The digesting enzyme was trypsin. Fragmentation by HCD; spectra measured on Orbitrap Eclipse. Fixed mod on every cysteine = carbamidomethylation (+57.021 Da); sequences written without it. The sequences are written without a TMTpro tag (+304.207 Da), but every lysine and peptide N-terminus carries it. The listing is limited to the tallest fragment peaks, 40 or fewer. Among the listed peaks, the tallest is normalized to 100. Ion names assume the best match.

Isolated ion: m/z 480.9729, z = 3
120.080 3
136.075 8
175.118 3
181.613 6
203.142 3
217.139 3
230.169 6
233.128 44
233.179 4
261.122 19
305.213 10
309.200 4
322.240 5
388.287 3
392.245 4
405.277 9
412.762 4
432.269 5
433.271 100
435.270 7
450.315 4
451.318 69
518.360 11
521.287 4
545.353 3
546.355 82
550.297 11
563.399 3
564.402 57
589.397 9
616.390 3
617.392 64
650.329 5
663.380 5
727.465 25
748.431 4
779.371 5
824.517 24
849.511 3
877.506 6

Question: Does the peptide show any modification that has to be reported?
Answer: No, none.

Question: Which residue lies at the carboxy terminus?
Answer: K = lysine.

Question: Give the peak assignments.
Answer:
136.075: immonium Y
233.128: internal-PY-CO
261.122: internal-PY
305.213: cleaved tag
405.277: a1
412.762: y4 2+
433.271: b1
451.318: y1
518.360: a2
546.355: b2
564.402: y2
589.397: a3
617.392: b3
727.465: y3
824.517: y4
849.511: a5
877.506: b5

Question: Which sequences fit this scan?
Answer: QLAPYLK, confident

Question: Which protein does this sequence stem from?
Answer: E3 ubiquitin-protein ligase listerin (LTN1, O94822), residues 139 to 145.